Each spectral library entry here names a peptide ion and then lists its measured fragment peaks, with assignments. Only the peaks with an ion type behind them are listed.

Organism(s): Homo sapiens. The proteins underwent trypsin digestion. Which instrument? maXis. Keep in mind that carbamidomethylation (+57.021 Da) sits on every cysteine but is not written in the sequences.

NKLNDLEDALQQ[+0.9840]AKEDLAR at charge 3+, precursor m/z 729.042
338.2190 7 b3-18
356.2290 12 b3
474.2660 14 y4
521.7730 30 y9-17(2+)
585.3070 6 b5
603.3160 23 y5
627.8270 10 b11(2+)
723.3680 30 precursor-17(3+)
783.3980 10 b14-17(2+)
810.4060 9 b7-17
827.4170 6 b7
858.4320 5 y15(2+)
913.9640 5 b16(2+)
915.4500 12 y16(2+)
931.4800 7 y8
942.4600 16 b8
1042.5031 14 y9-17
1059.5540 22 y9
1942.9840 100 y17
Posterior probability: 0.90